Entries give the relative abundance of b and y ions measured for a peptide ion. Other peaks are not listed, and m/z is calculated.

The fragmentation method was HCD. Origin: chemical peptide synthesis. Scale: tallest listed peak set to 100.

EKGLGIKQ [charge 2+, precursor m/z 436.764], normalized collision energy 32
147.076 → 100 <y1>
258.145 → 19 <b2>
275.171 → 85 <y2>
315.166 → 7 <b3>
363.729 → 10 <b7 2+>
372.242 → 18 <y7 2+>
388.255 → 7 <y3>
445.277 → 35 <y4>
485.272 → 6 <b5>
558.361 → 8 <y5>
598.356 → 15 <b6>
615.382 → 82 <y6>
726.451 → 18 <b7>

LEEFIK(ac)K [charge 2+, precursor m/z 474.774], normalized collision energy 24
147.113 → 7 <y1>
243.134 → 84 <b2>
317.218 → 20 <y2>
372.177 → 11 <b3>
418.232 → 2 <y6 2+>
430.302 → 15 <y3>
519.245 → 3 <b4>
577.371 → 27 <y4>
632.329 → 1 <b5>
706.413 → 100 <y5>
835.456 → 31 <y6>

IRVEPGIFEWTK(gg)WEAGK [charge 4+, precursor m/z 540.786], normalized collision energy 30
147.113 → 6 <y1>
204.134 → 15 <y2>
249.655 → 4 <b4 2+>
270.192 → 5 <b2>
275.171 → 20 <y3>
298.182 → 6 <b5 2+>
326.692 → 7 <b6 2+>
383.235 → 8 <b7 2+>
404.214 → 14 <y4>
416.719 → 4 <y6 2+>
456.769 → 2 <b8 2+>
467.243 → 6 <y7 2+>
498.303 → 35 <b4>
521.290 → 2 <b9 2+>
554.947 → 3 <y13 3+>
560.283 → 25 <y8 2+>
590.293 → 28 <y5>
614.330 → 1 <b10 2+>
624.804 → 5 <y9 2+>
652.378 → 100 <b6>
698.338 → 27 <y10 2+>
754.880 → 3 <y11 2+>
765.462 → 32 <b7>
783.391 → 3 <y12 2+>
831.917 → 5 <y13 2+>
832.431 → 19 <y6>
912.530 → 4 <b8>
933.479 → 17 <y7>
1041.573 → 4 <b9>
1119.558 → 13 <y8>
1248.601 → 2 <y9>

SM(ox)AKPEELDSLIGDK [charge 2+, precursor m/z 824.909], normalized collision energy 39
147.113 → 30 <y1>
235.075 → 100 <b2>
262.140 → 21 <y2>
306.112 → 31 <b3>
319.161 → 65 <y3>
395.176 → 2 <b7 2+>
432.245 → 37 <y4>
434.207 → 2 <b4>
509.232 → 3 <b9 2+>
545.329 → 11 <y5>
608.309 → 6 <y11 2+>
632.361 → 26 <y6>
660.302 → 2 <b6>
747.388 → 10 <y7>
789.345 → 4 <b7>
860.472 → 8 <y8>
902.429 → 1 <b8>
989.515 → 7 <y9>
1017.456 → 4 <b9>
1104.488 → 3 <b10>
1118.558 → 5 <y10>
1215.610 → 30 <y11>
1217.572 → 2 <b11>
1343.705 → 2 <y12>
1414.742 → 1 <y13>

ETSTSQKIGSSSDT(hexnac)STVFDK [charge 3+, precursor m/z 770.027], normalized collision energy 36
147.113 → 37 <y1>
231.098 → 15 <b2>
262.140 → 55 <y2>
409.208 → 100 <y3>
419.177 → 4 <b4>
506.209 → 3 <b5>
508.277 → 35 <y4>
609.324 → 20 <y5>
634.268 → 13 <b6>
696.356 → 25 <y6>
762.363 → 11 <b7>
875.447 → 42 <b8>
932.468 → 6 <b9>
1000.483 → 5 <y7>
1308.591 → 5 <b13>

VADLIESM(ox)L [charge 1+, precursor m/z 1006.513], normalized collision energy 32
171.113 → 7 <b2>
279.137 → 21 <y2>
286.140 → 100 <b3>
366.169 → 23 <y3>
399.224 → 75 <b4>
495.212 → 8 <y4>
512.308 → 18 <b5>
608.296 → 6 <y5>
641.350 → 9 <b6>
728.383 → 5 <b7>
875.418 → 3 <b8>

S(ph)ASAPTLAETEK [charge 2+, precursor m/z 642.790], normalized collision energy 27
147.113 → 2 <y1>
239.043 → 8 <b2>
276.155 → 1 <y2>
326.075 → 10 <b3>
377.203 → 4 <y3>
397.112 → 1 <b4>
444.737 → 14 <y8 2+>
480.256 → 3 <y9 2+>
506.246 → 3 <y4>
577.283 → 7 <y5>
690.367 → 3 <y6>
791.415 → 5 <y7>
888.467 → 100 <y8>
959.504 → 17 <y9>
1046.536 → 7 <y10>

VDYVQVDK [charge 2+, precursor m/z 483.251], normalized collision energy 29
147.113 → 15 <y1>
215.103 → 42 <b2>
262.140 → 11 <y2>
361.208 → 20 <y3>
376.203 → 4 <y6 2+>
378.166 → 15 <b3>
489.267 → 26 <y4>
588.335 → 38 <y5>
605.293 → 3 <b5>
751.398 → 100 <y6>
866.425 → 97 <y7>

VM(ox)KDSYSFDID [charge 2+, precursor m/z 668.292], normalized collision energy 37
134.045 → 31 <y1>
247.111 → 64 <b2>
247.129 → 100 <y2>
362.156 → 5 <y3>
375.206 → 20 <b3>
414.184 → 13 <b7 2+>
487.718 → 6 <b8 2+>
490.233 → 59 <b4>
545.240 → 41 <y9 2+>
577.265 → 51 <b5>
740.328 → 36 <b6>
827.360 → 43 <b7>
974.429 → 8 <b8>
1089.474 → 65 <y9>

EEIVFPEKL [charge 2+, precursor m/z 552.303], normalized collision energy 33
132.102 → 1 <y1>
259.092 → 44 <b2>
260.197 → 37 <y2>
317.184 → 2 <y5 2+>
372.177 → 14 <b3>
389.239 → 7 <y3>
471.245 → 3 <b4>
486.292 → 100 <y4>
633.361 → 65 <y5>
732.429 → 18 <y6>
845.513 → 12 <y7>

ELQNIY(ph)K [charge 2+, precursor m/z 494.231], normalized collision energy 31
147.113 → 26 <y1>
243.134 → 6 <b2>
371.193 → 1 <b3>
373.168 → 2 <y5 2+>
390.142 → 100 <y2>
429.710 → 1 <y6 2+>
503.227 → 39 <y3>
617.269 → 58 <y4>
745.328 → 10 <y5>
858.412 → 3 <y6>

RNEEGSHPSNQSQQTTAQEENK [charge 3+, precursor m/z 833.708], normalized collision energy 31
147.113 → 8 <y1>
261.156 → 27 <y2>
271.151 → 5 <b2>
390.198 → 11 <y3>
400.194 → 6 <b3>
405.678 → 17 <b7 2+>
497.720 → 15 <b9 2+>
519.241 → 16 <y4>
529.237 → 6 <b4>
554.742 → 8 <b10 2+>
618.771 → 30 <b11 2+>
647.299 → 10 <y5>
662.287 → 11 <b12 2+>
673.290 → 17 <b6>
718.337 → 13 <y6>
726.317 → 15 <b13 2+>
790.346 → 23 <b14 2+>
810.349 → 100 <b7>
819.384 → 23 <y7>
840.870 → 14 <b15 2+>
845.387 → 42 <y15 2+>
891.393 → 6 <b16 2+>
913.917 → 6 <y16 2+>
920.432 → 20 <y8>
926.912 → 10 <b17 2+>
990.941 → 14 <b18 2+>
1048.491 → 17 <y9>
1055.463 → 15 <b19 2+>
1119.984 → 14 <b20 2+>
1176.549 → 5 <y10>
1263.581 → 18 <y11>
1391.640 → 6 <y12>
1689.767 → 9 <y15>